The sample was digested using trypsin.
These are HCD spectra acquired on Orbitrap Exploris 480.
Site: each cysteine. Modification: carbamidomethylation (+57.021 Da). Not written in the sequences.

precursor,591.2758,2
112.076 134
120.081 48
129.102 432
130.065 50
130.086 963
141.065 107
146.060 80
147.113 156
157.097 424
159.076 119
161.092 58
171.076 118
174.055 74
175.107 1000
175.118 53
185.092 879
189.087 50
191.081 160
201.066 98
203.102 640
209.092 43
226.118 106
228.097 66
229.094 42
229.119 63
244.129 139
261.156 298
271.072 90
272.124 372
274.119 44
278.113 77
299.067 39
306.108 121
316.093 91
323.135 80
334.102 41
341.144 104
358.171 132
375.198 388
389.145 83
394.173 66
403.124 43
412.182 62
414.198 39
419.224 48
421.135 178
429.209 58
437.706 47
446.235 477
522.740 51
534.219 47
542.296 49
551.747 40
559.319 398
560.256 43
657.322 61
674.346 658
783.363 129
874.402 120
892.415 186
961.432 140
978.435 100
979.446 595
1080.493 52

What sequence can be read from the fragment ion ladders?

The precursor ion (m/z 591.2758, charge 2+) has a neutral mass of 1180.537 Da.

Starting from water plus a proton (19.018), the y series reads from the C-terminus:
y1 147.113: +128.095 = K
y2 261.156: +114.043 = N
y3 375.198: +114.042 = N
y4 446.235: +71.037 = A
y5 559.319: +113.084 = L/I
y6 674.346: +115.027 = D
y ion 892.415: +218.069 = a gap that fits A + M(+15.99), or M + S (order open)
y ion 979.446: +87.031 = S
y ion 1080.493: +101.047 = T
Step from the last y ion to MH+: 101.05 = T

So far the sequence reads TTS{218.069}DLANNK, with masses in place of the unread parts. Read L as L or I.

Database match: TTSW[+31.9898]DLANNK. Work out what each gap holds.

Gap 218.069 -> W[+31.9898] (218.069)
Its calculated mass is 1180.536 Da, and the precursor gives 1180.537.

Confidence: 90%
Ion assignments:
* 129.102 = y(1)-H2O
* 130.086 = y(1)-NH3
* 147.113 = y(1)
* 161.092 = TS-CO internal
* 171.076 = TS-H2O internal
* 175.107 = a(2)
* 185.092 = b(2)-H2O
* 189.087 = TS internal
* 203.102 = b(2)
* 229.094 = NN internal
* 229.119 = DL internal
* 244.129 = y(2)-NH3
* 261.156 = y(2)
* 272.124 = b(3)-H2O
* 278.113 = SW[+31.9898]-CO internal
* 306.108 = SW[+31.9898] internal
* 334.102 = W[+31.9898]D internal
* 358.171 = y(3)-NH3
* 375.198 = y(3)
* 403.124 = SW[+31.9898]D-H2O internal
* 414.198 = DLAN internal
* 421.135 = SW[+31.9898]D internal
* 429.209 = y(4)-NH3
* 437.706 = y(7)-H2O 2+
* 446.235 = y(4)
* 534.219 = SW[+31.9898]DL internal
* 542.296 = y(5)-NH3
* 559.319 = y(5)
* 657.322 = y(6)-NH3
* 674.346 = y(6)
* 874.402 = y(7)-H2O
* 892.415 = y(7)
* 961.432 = y(8)-H2O
* 979.446 = y(8)
* 1080.493 = y(9)